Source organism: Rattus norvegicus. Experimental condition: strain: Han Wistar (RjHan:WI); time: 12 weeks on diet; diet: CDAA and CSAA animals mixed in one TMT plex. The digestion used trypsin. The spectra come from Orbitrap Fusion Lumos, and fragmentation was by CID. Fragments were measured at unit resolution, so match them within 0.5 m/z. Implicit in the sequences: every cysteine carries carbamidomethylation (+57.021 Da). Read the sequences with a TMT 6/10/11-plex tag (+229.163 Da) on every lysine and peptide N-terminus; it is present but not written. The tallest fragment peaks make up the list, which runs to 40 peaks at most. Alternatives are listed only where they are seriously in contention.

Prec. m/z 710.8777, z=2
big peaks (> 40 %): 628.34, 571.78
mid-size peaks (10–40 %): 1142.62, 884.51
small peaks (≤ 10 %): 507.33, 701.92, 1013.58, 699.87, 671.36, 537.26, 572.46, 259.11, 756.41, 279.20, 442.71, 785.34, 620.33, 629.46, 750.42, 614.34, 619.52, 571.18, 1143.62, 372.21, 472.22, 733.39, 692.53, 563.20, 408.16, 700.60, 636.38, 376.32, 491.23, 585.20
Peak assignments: y2 (279.20); y4 (537.26); y6 (750.42); b4 (572.46); b5 (671.36); b6 (785.34); b7 (884.51); b8 (1013.58); b9 (1142.62); a1 (259.11); precursor-18(2+) (701.92); b9 iso1 (1143.62)
Likeliest peptide: GLGDVNVEELF - very high, 99%
Modified residues: only the fixed ones
Chemical formula: C61[13C]4H102N13[15N]O21
Monoisotopic mass: 1419.7449 Da
Explained intensity: 28%
Bond coverage: 6 of 10
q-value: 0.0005
Measured neutral mass: 1419.741 Da
Peptide ends: one end was not made by the enzyme
Stretches of unproven order: G1-D4, L10-F11